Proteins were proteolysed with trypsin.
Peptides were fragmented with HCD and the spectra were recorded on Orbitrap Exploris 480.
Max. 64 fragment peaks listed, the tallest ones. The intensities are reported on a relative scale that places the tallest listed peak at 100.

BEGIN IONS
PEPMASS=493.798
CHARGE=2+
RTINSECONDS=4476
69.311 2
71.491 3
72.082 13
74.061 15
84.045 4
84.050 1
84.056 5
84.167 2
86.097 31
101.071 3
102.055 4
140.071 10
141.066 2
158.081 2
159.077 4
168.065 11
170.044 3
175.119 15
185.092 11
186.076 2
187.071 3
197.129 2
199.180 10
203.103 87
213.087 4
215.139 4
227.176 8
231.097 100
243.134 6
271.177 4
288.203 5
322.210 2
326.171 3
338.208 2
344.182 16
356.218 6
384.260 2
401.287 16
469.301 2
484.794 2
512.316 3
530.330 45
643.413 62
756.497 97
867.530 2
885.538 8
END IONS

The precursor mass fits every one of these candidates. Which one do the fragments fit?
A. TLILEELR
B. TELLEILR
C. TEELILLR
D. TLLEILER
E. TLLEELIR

Choice B (TELLEILR). b and y ion matches: 4 for A, 10 for B, 6 for C, 4 for D and 6 for E.

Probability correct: 99%
Peak annotations: y1 = 175.119 | y2 = 288.203 | y3 = 401.287 | y4 = 530.330 | y5 = 643.413 | y5 2+ = 322.210 | y6 = 756.497 | y7 = 885.538 | b2 = 231.097 | b3 = 344.182 | y2-NH3 = 271.177 | y3-NH3 = 384.260 | y4-H2O = 512.316 | y7-H2O = 867.530 | b2-H2O = 213.087 | b3-H2O = 326.171 | a1 = 74.061 | a2 = 203.103 | precursor-H2O 2+ = 484.794 | LL-CO internal = 199.180 | EL-CO internal = 215.139 | LL internal = 227.176 | EL internal = 243.134 | ELL-H2O internal = 338.208 | ELL internal = 356.218 | LLEI internal = 469.301 | immonium E-H2O = 84.045 | immonium L/I = 86.097 | immonium E = 102.055